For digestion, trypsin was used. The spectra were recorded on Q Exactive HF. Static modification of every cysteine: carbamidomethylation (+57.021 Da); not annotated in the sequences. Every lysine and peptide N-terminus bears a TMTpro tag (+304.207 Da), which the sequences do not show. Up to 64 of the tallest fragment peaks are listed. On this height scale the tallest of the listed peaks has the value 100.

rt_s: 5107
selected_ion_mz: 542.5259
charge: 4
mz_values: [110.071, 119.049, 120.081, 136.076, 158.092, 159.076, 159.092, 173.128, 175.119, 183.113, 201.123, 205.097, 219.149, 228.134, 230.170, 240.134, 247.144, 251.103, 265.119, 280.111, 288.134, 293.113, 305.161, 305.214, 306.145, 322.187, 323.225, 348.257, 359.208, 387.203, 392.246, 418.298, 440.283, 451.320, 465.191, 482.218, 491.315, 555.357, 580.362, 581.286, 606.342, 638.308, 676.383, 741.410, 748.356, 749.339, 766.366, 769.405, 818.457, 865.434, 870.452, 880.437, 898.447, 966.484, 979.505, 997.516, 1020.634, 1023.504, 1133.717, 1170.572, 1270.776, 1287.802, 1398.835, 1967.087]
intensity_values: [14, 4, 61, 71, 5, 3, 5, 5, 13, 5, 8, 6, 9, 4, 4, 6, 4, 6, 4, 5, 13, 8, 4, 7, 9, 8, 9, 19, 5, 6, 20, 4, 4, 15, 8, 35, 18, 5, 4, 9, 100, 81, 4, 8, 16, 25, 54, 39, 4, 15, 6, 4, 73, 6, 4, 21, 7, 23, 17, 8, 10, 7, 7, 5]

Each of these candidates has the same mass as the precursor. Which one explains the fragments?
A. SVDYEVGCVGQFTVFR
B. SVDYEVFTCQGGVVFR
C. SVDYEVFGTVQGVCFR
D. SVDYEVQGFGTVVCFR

Candidate C: SVDYEVFGTVQGVCFR.

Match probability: 99%
Peaks accounted for:
120.081	imm F
136.076	imm Y
158.092	y1-NH3
159.076	internal-GT
173.128	internal-TV-CO
175.119	y1
183.113	internal-TV-H2O
201.123	internal-TV
205.097	internal-FG
219.149	internal-VF-CO
228.134	internal-VQ
247.144	internal-VF
265.119	internal-YE-CO
288.134	internal-FGT-H2O
293.113	internal-YE
305.161	y2-NH3
305.214	whole tag
306.145	internal-FGT
322.187	y2
392.246	b1
465.191	y3-NH3
482.218	y3
491.315	b2
581.286	y4
606.342	b3
638.308	y5
741.410	a4
749.339	y6-NH3
766.366	y6
769.405	b4
865.434	y7
870.452	a5
880.437	b5-H2O
898.447	b5
966.484	y8
979.505	b6-H2O
997.516	b6
1023.504	y9
1170.572	y10